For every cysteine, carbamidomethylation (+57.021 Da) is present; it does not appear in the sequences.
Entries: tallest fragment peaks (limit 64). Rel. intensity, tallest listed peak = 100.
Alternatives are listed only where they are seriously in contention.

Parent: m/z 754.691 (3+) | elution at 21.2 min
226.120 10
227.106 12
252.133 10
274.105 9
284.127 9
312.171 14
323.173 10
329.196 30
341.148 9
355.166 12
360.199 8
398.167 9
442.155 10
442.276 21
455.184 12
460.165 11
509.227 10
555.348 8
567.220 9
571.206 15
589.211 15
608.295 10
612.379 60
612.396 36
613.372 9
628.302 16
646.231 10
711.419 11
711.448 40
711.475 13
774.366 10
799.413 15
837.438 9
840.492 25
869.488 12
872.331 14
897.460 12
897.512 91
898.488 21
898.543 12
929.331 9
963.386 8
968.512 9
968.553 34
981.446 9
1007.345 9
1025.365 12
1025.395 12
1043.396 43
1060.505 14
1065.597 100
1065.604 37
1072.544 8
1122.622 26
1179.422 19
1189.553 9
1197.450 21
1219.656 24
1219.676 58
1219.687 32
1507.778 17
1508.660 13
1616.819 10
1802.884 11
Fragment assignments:
329.196,y3
442.276,y4
612.379,y6
711.448,y7
840.492,y8
897.512,y9
968.553,y10
1065.604,y11
1122.622,y12
1219.676,y13
1616.819,y17
837.438,y18²⁺
1802.884,y19
274.105,b3
460.165,b5
589.211,b6
646.231,b7
872.331,b9
929.331,b10
1043.396,b11
1197.450,b13
312.171,y3-NH3
442.155,b5-H2O
571.206,b6-H2O
1025.395,b11-H2O
226.120,int. GPA
252.133,int. PGP
323.173,int. PGPA
341.148,int. GPEG
398.167,int. PEGN
Sequence: GDTGEEGPEGNPGPAGEVGLIGPR, almost certain, 99%
Formula: C94H148N28O37; Precursor neutral mass: 2261.051 Da

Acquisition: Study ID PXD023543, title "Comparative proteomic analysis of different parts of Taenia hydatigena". Material from Taenia hydatigena was analysed. Cleaved with trypsin. What were the spectra measured on? TripleTOF 5600.